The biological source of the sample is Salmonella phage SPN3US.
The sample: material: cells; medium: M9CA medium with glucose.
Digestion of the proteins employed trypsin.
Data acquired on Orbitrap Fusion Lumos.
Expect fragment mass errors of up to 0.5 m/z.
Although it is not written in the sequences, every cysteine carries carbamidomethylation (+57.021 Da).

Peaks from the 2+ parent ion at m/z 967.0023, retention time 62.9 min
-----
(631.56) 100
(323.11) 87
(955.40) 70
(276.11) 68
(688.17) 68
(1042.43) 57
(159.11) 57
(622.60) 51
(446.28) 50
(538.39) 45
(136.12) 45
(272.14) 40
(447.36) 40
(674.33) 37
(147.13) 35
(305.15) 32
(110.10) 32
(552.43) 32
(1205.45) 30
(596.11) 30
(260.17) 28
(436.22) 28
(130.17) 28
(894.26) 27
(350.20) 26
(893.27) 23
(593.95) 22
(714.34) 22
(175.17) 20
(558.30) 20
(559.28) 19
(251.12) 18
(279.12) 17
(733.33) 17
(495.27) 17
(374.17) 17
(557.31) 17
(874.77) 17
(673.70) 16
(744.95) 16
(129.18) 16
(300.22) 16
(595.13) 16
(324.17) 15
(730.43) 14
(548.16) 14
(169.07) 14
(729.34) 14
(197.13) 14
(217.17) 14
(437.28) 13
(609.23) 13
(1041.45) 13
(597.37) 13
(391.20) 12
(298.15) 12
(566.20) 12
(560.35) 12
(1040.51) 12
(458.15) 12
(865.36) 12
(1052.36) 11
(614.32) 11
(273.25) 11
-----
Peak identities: 110.10 is immonium H; 129.18 is y1-18; 130.17 is y1-17; 147.13 is y1; 159.11 is immonium W; 169.07 is b2-17; 260.17 is y2; 305.15 is b3-18; 323.11 is b3; 436.22 is b4; 446.28 is y3; 552.43 is b9^2; 596.11 is b5; 631.56 is b11^2; 729.34 is y6; 733.33 is b6; 865.36 is a7; 893.27 is b7; 1040.51 is y9
Rank 1: NAHICHCPITGLIWIK
ID confidence: 0.99
Other candidates: none found
Modifications: only the fixed ones
Calculated monoisotopic mass: 1931.9862 Da
Share of listed intensity explained: 37%
Backbone bonds with an ion: 11 of 15
Protein's organism: Salmonella phage
Measured neutral mass: 1931.990 Da
Order taken from the database: N1-H3, P8-I9